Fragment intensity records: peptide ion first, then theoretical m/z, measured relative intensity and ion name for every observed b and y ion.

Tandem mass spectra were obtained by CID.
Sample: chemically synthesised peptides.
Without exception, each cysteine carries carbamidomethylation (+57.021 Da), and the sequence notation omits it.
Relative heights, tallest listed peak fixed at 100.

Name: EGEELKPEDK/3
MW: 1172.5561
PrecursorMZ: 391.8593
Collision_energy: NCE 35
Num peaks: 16
147.113 1 y1
187.071 1 b2
244.621 37 y4++
262.140 3 y2
308.669 100 y5++
365.211 41 y6++
391.182 1 y3
392.198 1 b7++
429.732 30 y7++
445.157 1 b4
456.719 2 b8++
488.235 33 y4
494.253 4 y8++
514.233 1 b9++
558.241 1 b5
616.330 1 y5

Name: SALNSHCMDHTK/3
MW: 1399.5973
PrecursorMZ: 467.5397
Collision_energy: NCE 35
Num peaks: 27
147.113 1 y1
159.076 6 b2
193.113 1 y3++
248.160 1 y2
272.160 2 b3
305.651 1 b6++
316.147 1 y5++
385.219 2 y3
386.203 2 b4
396.162 1 y6++
451.186 1 b8++
473.235 1 b5
500.246 1 y4
508.208 5 y8++
565.229 14 y9++
577.229 1 b10++
610.294 1 b6
621.771 100 y10++
627.753 2 b11++
631.287 1 y5
657.290 5 y11++
770.325 1 b7
791.317 1 y6
901.365 1 b8
928.376 1 y7
1015.408 1 y8
1016.392 1 b9

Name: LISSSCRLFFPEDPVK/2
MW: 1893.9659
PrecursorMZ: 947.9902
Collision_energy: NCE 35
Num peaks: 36
314.207 1 b3
343.234 35 y3
401.239 1 b4
458.261 10 y4
459.247 3 b8++
488.271 1 b5
546.292 1 y9++
587.304 1 y5
606.316 1 b10++
624.343 1 y10++
648.302 2 b6
684.356 43 y6
704.358 2 y11++
719.363 2 b12++
791.390 3 y13++
804.403 10 b7
825.403 14 b14++
831.425 15 y7
834.906 15 y14++
874.937 3 b15++
891.448 4 y15++
917.487 8 b8
978.493 5 y8
1064.556 20 b9
1091.577 4 y9
1211.624 68 b10
1247.678 1 y10
1308.677 2 b11
1407.709 1 y11
1437.719 21 b12
1494.741 1 y12
1552.746 100 b13
1581.773 1 y13
1649.799 1 b14
1668.805 2 y14
1748.868 7 b15

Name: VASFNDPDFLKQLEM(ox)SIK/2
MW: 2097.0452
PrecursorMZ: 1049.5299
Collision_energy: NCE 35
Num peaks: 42
347.229 3 y3
405.213 1 b4
494.264 7 y4
519.256 3 b5
553.318 1 y9++
623.307 5 y5
626.852 2 y10++
634.283 29 b6
681.838 1 b12++
684.366 1 y11++
731.336 1 b7
732.892 40 y12++
736.391 9 y6
738.380 1 b13++
790.405 4 y13++
802.901 1 b14++
846.363 14 b8
847.427 17 y14++
864.450 12 y7
876.419 3 b15++
919.935 4 b16++
920.961 7 y15++
976.477 4 b17++
992.544 15 y8
993.431 11 b9
999.996 8 y17++
1105.629 8 y9
1106.515 11 b10
1234.610 4 b11
1252.697 20 y10
1362.669 5 b12
1367.724 2 y11
1464.777 100 y12
1475.753 6 b13
1579.804 4 y13
1604.796 9 b14
1693.847 2 y14
1751.831 2 b15
1838.863 1 b16
1840.915 1 y15
1927.947 1 y16
1951.947 1 b17

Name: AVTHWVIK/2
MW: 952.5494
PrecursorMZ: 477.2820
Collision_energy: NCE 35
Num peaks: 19
147.113 5 y1
171.113 8 b2
260.197 8 y2
272.160 4 b3
273.176 1 y4++
298.153 1 b5++
341.705 6 y5++
359.265 5 y3
392.229 100 y6++
404.229 1 b7++
409.219 4 b4
441.763 12 y7++
545.345 17 y4
595.299 4 b5
682.404 21 y5
694.367 18 b6
783.451 67 y6
807.451 29 b7
882.520 1 y7

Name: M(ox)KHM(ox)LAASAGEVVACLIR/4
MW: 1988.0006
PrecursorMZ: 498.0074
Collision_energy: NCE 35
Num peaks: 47
175.119 7 y1
187.415 2 b4+++
201.147 2 y3++
207.102 1 b3++
225.110 1 b5+++
248.789 1 b6+++
272.468 1 b7+++
276.138 1 b2
281.163 4 y4++
288.203 18 y2
316.681 23 y5++
325.158 1 b9+++
337.162 1 b5++
344.165 1 b10+++
366.215 28 y6++
387.179 4 b11+++
401.287 8 y3
413.197 3 b3
415.749 9 y7++
420.202 34 b12+++
451.715 2 b8++
453.225 100 b13+++
476.904 85 b14+++
480.271 20 y8++
487.233 7 b9++
508.781 2 y9++
515.744 3 b10++
560.232 1 b4
561.318 36 y4
567.942 26 b16+++
571.964 2 y16+++
580.265 46 b11++
605.637 35 b17+++
614.662 2 y17+++
623.335 2 y12++
629.800 91 b12++
632.355 55 y5
658.853 1 y13++
679.334 33 b13++
714.852 8 b14++
731.423 16 y6
794.868 12 b15++
830.492 1 y7
851.410 8 b16++
857.442 1 y16++
959.534 1 y8
1030.481 1 b10

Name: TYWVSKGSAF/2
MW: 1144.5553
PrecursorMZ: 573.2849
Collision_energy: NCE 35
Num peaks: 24
166.086 3 y1
237.123 49 y2
255.140 1 y5++
265.118 30 b2
298.656 1 y6++
324.155 1 y3
348.190 1 y7++
381.177 3 y4
383.200 1 b6++
441.229 29 y8++
451.198 24 b3
455.227 1 b8++
490.745 8 b9++
509.272 8 y5
550.266 19 b4
596.304 35 y6
637.298 4 b5
695.372 38 y7
765.393 4 b6
822.414 1 b7
881.452 100 y8
909.446 7 b8
980.484 16 b9
1044.515 1 y9

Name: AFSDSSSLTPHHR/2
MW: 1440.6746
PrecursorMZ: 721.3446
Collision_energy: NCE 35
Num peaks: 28
219.113 1 b2
306.145 1 b3
312.178 10 y2
421.172 2 b4
424.230 2 y7++
449.237 4 y3
467.746 1 y8++
508.204 3 b5
511.262 19 y9++
546.290 100 y4
568.776 4 y10++
595.236 2 b6
612.292 24 y11++
634.289 1 b12++
647.337 43 y5
682.268 3 b7
685.826 4 y12++
760.421 11 y6
795.352 4 b8
847.453 15 y7
896.400 12 b9
934.485 12 y8
993.452 1 b10
1021.517 10 y9
1130.511 11 b11
1136.544 3 y10
1223.576 5 y11
1267.570 10 b12

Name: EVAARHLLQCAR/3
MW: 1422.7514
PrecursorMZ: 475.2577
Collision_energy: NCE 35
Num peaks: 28
175.119 3 y1
229.118 7 b2
246.156 3 y2
267.626 2 y4++
300.155 1 b3
324.168 4 y5++
371.193 2 b4
380.710 27 y6++
389.222 7 b7++
406.187 6 y3
445.764 11 b8++
449.240 7 y7++
509.793 3 b9++
527.290 7 y8++
527.294 7 b5
534.245 24 y4
562.809 9 y9++
589.809 8 b10++
598.327 100 y10++
625.327 4 b11++
647.329 22 y5
664.353 5 b6
760.413 11 y6
777.437 1 b7
890.521 1 b8
897.472 1 y7
1018.579 1 b9
1053.573 1 y8